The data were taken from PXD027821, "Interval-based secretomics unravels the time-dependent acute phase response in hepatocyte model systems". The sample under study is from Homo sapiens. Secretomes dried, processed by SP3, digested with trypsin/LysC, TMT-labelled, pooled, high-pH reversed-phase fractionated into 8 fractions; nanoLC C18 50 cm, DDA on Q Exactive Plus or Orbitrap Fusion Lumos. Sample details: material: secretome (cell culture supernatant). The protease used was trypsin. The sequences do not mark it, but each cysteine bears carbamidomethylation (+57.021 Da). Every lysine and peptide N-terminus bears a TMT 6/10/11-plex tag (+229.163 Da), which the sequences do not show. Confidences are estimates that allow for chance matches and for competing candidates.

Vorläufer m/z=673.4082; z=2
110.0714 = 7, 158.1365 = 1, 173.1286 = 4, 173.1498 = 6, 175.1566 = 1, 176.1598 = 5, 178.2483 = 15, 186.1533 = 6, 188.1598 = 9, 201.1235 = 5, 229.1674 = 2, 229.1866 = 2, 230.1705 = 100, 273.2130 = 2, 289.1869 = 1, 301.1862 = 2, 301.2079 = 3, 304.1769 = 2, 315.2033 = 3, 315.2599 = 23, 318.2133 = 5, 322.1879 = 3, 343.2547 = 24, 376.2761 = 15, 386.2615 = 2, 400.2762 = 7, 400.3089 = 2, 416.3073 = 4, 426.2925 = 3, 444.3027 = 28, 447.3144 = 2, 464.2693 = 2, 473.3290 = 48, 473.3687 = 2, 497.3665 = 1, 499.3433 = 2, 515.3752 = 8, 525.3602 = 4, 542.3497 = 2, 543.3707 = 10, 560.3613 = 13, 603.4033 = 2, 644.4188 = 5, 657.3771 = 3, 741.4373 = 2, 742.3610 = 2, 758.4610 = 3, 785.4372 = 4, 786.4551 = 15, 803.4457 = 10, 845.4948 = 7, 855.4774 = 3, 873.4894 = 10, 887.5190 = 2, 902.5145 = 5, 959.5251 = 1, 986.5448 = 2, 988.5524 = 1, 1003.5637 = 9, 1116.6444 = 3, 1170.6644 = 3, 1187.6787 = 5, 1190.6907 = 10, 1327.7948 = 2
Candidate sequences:
* LTVENSPK (99%)
PTMs: only the fixed ones
Monoisotopic mass: 1344.8019 Da
Matched intensity: 74%
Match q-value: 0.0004
From protein: Density-regulated protein (DENR, O43583)
Residues: 68-75
Order not shown by the fragments: E4-N5
Ion assignments:
  173.1286 internal TV-CO
  201.1235 internal TV
  230.1705 intact tag
  315.2599 a1+
  343.2547 b1+
  376.2761 y1+
  416.3073 a2+
  426.2925 b2-H2O+
  444.3027 b2+
  473.3290 y2+
  515.3752 a3+
  525.3602 b3-H2O+
  542.3497 y3-H2O+
  543.3707 b3+
  560.3613 y3+
  657.3771 y4-NH3+
  758.4610 a5+
  785.4372 y5-H2O+
  786.4551 b5+
  803.4457 y5+
  845.4948 a6+
  855.4774 b6-H2O+
  873.4894 b6+
  902.5145 y6+
  986.5448 y7-NH3+
  1003.5637 y7+